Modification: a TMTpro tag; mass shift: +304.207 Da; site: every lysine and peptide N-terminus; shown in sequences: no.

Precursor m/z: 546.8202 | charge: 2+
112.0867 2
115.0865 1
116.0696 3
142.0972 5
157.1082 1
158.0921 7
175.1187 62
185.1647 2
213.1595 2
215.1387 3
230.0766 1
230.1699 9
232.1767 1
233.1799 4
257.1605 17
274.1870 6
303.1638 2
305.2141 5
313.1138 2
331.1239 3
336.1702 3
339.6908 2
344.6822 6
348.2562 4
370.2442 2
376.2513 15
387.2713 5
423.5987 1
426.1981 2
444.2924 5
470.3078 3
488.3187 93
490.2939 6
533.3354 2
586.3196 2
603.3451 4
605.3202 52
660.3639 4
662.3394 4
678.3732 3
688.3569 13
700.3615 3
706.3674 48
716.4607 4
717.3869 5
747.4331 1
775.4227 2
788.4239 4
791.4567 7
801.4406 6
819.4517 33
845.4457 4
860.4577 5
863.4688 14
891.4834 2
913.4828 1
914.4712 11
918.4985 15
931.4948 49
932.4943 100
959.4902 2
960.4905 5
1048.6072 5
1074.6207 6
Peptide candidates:
#1 ANDTIVR | 99%
Chemical formula: C40[13C]7H82N12[15N]2O15
Backbone bonds with an ion: 6 of 6
Organism: Mus musculus
Precursor neutral mass: 1091.626 Da
Residues the ladder does not order: none
Annotated peaks:
m/z 175.1187: y(1)+
m/z 274.1870: y(2)+
m/z 387.2713: y(3)+
m/z 488.3187: y(4)+
m/z 603.3451: y(5)+
m/z 717.3869: y(6)+
m/z 376.2513: b(1)+
m/z 490.2939: b(2)+
m/z 605.3202: b(3)+
m/z 706.3674: b(4)+
m/z 819.4517: b(5)+
m/z 157.1082: y(1)-H2O+
m/z 158.0921: y(1)-NH3+
m/z 257.1605: y(2)-NH3+
m/z 370.2442: y(3)-NH3+
m/z 470.3078: y(4)-H2O+
m/z 586.3196: y(5)-NH3+
m/z 700.3615: y(6)-NH3+
m/z 688.3569: b(4)-H2O+
m/z 801.4406: b(5)-H2O+
m/z 348.2562: a(1)+
m/z 678.3732: a(4)+
m/z 791.4567: a(5)+
m/z 185.1647: internal IV-CO
m/z 213.1595: internal IV
m/z 215.1387: internal TI
m/z 230.0766: internal ND
m/z 313.1138: internal NDT-H2O
m/z 331.1239: internal NDT
m/z 112.0867: immonium R-NH3
m/z 305.2141: cleaved tag

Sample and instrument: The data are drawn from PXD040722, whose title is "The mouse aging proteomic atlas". Sample from Mus musculus. Experimental condition: strain: C57BL/6J; genotype: wild type; mixed in run: ages 6, 15, 24 and 30 months. The peptides result from digestion with trypsin. Mass spectrometer: Orbitrap Fusion Lumos.